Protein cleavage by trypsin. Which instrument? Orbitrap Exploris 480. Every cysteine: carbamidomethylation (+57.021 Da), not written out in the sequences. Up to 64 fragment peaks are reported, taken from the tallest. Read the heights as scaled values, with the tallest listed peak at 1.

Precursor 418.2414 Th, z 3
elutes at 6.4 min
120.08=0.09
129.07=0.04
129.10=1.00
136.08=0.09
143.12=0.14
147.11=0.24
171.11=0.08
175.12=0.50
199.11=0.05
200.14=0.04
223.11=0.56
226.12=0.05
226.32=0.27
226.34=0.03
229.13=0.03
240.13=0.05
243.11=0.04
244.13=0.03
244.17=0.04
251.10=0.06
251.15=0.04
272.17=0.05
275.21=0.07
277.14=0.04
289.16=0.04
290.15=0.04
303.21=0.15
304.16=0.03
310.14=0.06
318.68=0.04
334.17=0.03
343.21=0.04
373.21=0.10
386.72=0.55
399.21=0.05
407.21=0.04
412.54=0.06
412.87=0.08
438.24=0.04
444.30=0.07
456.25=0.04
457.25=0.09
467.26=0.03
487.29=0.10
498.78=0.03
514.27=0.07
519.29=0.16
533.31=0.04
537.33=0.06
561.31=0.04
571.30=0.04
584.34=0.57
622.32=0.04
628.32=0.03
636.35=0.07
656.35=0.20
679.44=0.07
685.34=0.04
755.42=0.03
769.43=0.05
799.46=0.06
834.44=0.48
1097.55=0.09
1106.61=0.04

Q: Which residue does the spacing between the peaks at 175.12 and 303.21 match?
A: It works out to 128.09, which fits lysine (K) (residue mass 128.09).

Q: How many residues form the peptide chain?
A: 10 residues.

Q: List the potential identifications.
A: KQNLLHSEKR
Assignment confidence: almost certain, 99%
Other possibilities: n/a

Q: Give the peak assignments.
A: 120.08 is b2-H2O²⁺; 175.12 is y1; 240.13 is b2-NH3; 303.21 is y2; 343.21 is a3; 467.26 is b4-NH3; 498.78 is y8²⁺; 519.29 is y4; 656.35 is y5; 769.43 is y6; 1106.61 is y9-H2O

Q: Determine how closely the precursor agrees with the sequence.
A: The error is -1.9 ppm, given a calculated m/z of 418.2422.

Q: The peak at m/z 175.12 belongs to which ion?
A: You are looking at y1 at m/z 175.12, which corresponds to the last residue (R), charge 1+.